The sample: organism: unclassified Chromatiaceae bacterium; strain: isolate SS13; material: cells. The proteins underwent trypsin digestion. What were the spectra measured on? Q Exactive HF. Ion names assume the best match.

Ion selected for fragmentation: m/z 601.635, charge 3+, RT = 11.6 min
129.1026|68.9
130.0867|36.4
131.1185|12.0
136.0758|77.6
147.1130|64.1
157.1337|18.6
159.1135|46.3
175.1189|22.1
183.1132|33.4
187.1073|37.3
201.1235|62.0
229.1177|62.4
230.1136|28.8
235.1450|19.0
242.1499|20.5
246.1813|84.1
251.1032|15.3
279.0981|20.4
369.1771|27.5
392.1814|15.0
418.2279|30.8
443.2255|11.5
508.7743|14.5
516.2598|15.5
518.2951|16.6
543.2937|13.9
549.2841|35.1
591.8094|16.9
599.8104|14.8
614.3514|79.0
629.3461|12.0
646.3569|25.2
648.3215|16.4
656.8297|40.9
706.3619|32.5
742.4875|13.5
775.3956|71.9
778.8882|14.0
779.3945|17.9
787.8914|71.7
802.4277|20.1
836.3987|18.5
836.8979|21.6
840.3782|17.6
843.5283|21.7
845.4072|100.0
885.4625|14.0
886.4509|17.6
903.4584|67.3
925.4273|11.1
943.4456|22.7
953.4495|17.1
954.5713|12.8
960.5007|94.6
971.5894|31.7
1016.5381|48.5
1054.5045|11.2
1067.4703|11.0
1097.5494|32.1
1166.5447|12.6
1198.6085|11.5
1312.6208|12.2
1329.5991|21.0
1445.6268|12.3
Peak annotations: 147.1130 -> y1 +K; 246.1813 -> y2 +V; 418.2279 -> y4 +GD; 614.3514 -> y6 +PV; 802.4277 -> y8 +ST; 960.5007 -> y10 +GT; 549.2841 -> y11 2+ +H; 1198.6085 -> y12 +T; 599.8104 -> y12 2+; 656.8297 -> y13 2+ +N; 129.1026 -> y1-H2O; 130.0867 -> y1-NH3; 885.4625 -> y9-H2O; 886.4509 -> y9-NH3; 648.3215 -> y13-NH3 2+; 187.1073 -> a2; 369.1771 -> internal PVGD; 392.1814 -> internal DYL; 136.0758 -> imm Y
Top hit: VDYLNTHGTSTPVGDVK
Match confidence: very high, 99%
Modifications: none; Formula: C78H123N21O28; Calculated mass: 1801.8846 Da; Bond coverage: 9 of 16; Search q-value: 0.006; Order not fixed by the main ion series: V1-L4, G8-T9, S10-T11, P12-V13, G14-D15